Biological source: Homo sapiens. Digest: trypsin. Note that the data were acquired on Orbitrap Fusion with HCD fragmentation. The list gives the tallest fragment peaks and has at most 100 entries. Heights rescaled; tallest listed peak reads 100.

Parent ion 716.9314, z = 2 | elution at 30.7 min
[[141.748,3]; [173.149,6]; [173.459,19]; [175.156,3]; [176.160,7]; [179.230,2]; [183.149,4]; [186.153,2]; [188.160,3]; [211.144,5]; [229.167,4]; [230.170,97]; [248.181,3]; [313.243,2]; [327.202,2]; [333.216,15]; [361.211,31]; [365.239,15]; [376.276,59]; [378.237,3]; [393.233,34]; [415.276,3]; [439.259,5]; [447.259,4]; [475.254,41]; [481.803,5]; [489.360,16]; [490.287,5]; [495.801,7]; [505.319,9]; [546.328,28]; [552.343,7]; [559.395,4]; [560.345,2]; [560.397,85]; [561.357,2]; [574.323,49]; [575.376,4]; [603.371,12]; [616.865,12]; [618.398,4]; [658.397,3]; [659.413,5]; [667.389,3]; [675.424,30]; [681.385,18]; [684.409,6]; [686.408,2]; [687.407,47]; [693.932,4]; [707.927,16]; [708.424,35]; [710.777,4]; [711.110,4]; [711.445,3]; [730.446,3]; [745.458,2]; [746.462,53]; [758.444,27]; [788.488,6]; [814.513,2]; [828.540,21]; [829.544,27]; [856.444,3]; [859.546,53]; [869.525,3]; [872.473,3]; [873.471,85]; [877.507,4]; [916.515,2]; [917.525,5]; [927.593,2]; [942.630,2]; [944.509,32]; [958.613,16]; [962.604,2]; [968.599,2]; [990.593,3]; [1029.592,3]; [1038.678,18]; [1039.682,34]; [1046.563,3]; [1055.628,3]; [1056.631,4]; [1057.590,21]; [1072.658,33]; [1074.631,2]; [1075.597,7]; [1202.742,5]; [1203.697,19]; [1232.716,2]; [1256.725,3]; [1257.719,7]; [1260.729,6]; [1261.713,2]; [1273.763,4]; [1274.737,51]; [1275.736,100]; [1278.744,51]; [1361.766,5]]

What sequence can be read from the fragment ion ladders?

The precursor at m/z 716.9314, charge 2+, has a neutral mass of 1431.848 Da.

y ladder from the C-terminus, baseline water + proton = 19.018:
y1 376.276: +357.258 = K(+229.16)
y2 489.360: +113.084 = L/I
y3 560.397: +71.037 = A
y4 675.424: +115.027 = D
y5 746.462: +71.038 = A
y6 859.546: +113.084 = L/I
y7 958.613: +99.067 = V
y8 1072.658: +114.045 = N
Remainder from the last y ion to MH+: 360.20 = M with the terminal +229.16

b series, read from the N-terminus, beginning at a proton (1.007):
b1 361.211: +360.204 = M with the terminal +229.16
b2 475.254: +114.043 = N
b3 574.323: +99.069 = V
b4 687.407: +113.084 = L/I
b5 758.444: +71.037 = A
b6 873.471: +115.027 = D
b7 944.509: +71.038 = A
b8 1057.590: +113.081 = L/I
Step from the last b ion to MH+ less water: 357.25 = K(+229.16)

Peptide matched to the spectrum: [TMT6plex]-MNVLADALK[TMT6plex], computed mass 1431.853 Da. The ladders do not distinguish L from I.

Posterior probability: 99%
Peaks accounted for:
230.17	cleaved tag
327.20	int NVL
333.22	a1
361.21	b1
376.28	y1
447.26	a2
475.25	b2
489.36	y2
546.33	a3
560.40	y3
574.32	b3
658.40	y4-NH3
659.41	a4
675.42	y4
687.41	b4
707.93	p-H2O++
708.42	p-NH3++
730.45	a5
746.46	y5
758.44	b5
856.44	b6-NH3
859.55	y6
873.47	b6
916.52	a7
944.51	b7
958.61	y7
1029.59	a8
1055.63	y8-NH3
1056.63	y8-NH3 M+1
1057.59	b8
1072.66	y8
Probably co-isolated: [TMT6plex]-YPLPLIEK[TMT6plex] [z=2] - b2 490.29, y2 505.32, b3 603.37, y3 618.40, y5 828.54, y7 1038.68